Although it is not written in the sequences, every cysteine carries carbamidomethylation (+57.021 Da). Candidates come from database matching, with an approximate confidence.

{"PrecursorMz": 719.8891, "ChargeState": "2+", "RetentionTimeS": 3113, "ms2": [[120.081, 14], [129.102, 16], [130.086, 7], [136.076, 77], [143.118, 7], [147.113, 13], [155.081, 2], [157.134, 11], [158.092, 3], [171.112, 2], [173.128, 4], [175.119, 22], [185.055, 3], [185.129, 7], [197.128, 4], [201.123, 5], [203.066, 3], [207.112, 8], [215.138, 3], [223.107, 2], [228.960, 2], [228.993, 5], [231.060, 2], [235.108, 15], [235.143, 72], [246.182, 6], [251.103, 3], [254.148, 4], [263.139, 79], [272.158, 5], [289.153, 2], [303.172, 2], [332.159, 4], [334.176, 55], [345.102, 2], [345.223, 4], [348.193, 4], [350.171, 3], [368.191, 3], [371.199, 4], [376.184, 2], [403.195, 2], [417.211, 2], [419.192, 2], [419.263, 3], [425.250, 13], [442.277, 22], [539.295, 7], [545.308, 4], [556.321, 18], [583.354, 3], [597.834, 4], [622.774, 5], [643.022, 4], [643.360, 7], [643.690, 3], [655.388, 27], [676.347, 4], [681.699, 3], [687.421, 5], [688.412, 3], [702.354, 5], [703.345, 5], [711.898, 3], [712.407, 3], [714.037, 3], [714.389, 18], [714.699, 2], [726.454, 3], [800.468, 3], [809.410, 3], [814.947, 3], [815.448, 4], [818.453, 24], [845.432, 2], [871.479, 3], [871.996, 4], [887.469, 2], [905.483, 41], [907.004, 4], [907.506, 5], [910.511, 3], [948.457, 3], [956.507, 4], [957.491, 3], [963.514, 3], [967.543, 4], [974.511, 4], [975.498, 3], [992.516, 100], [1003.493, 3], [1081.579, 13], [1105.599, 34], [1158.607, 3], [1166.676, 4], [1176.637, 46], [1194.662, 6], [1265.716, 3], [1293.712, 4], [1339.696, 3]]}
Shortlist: {"VYALSSYVNPGIR": "99%"}
Modified residues: none | Chemical formula: C66H103N17O19 | Calculated mass: 1437.7616 Da | Error: +1.4 ppm | Explained intensity: 73% | Bonds covered: 11 of 12 | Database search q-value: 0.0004 | Measured neutral mass: 1437.764 Da
Annotated peaks:
ion	m/z
imm. Y	136.08
int GI-CO	143.12
int PG	155.08
int AL-CO	157.13
y1-NH3+	158.09
int GI	171.11
int LS-CO	173.13
y1+	175.12
int AL	185.13
int LS	201.12
int YA-CO	207.11
int SY-CO	223.11
int YA	235.11
a2+	235.14
int SY	251.10
int ALS-H2O	254.15
b2+	263.14
int ALS	272.16
int SYV-H2O	332.16
b3+	334.18
y3+	345.22
int YAL	348.19
int SYV	350.17
int VNPG	368.19
y4-NH3+	425.25
y4+	442.28
y5-NH3+	539.30
y5+	556.32
y6+	655.39
y7+	818.45
y8-H2O+	887.47
y8+	905.48
y9-H2O+	974.51
y9-NH3+	975.50
y9+	992.52
y10+	1105.60
y11+	1176.64
y12+	1339.70

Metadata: Sample details: organism: Metallosphaera javensis and Candidatus Micrarchaeota ARM-1; material: whole cells; treatment: co-culture with symbiont ARM-1. The sample was digested using trypsin. MS2 spectra: HCD, acquired on Orbitrap Exploris 480.